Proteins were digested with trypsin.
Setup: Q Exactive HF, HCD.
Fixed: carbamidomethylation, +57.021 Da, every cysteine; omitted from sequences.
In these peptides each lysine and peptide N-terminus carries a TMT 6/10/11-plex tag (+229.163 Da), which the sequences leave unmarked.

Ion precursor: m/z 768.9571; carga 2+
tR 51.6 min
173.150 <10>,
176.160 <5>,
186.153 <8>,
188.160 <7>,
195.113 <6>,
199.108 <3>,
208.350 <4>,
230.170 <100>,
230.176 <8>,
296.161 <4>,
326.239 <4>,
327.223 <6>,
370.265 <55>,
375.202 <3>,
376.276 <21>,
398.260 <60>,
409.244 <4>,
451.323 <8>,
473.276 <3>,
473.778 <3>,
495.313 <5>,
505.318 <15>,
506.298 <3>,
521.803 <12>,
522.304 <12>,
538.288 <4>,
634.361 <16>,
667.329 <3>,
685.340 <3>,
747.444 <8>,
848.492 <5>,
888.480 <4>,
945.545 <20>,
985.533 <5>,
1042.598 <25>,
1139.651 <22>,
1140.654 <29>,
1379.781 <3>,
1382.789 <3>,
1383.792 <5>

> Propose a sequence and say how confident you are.
PAPPPTIEEK
Conf.: very strong
Next best: none found

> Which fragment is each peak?
195.113 is internal-PP, 199.108 is internal-PT, 230.170 is intact tag, 296.161 is internal-PPT, 327.223 is b1, 370.265 is a2, 376.276 is y1, 398.260 is b2, 409.244 is internal-PPTI, 473.276 is y6^2, 473.778 is y6^2+i, 495.313 is b3, 505.318 is y2, 506.298 is internal-PPPTI, 521.803 is y7^2, 522.304 is y7^2+i, 538.288 is internal-PPTIE, 634.361 is y3, 667.329 is internal-PPTIEE, 747.444 is y4, 848.492 is y5, 945.545 is y6, 1042.598 is y7, 1139.651 is y8, 1140.654 is y8+i

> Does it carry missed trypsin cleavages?
No site was missed.

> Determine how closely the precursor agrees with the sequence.
The computed m/z is 768.9555; the error is therefore +2.1 ppm.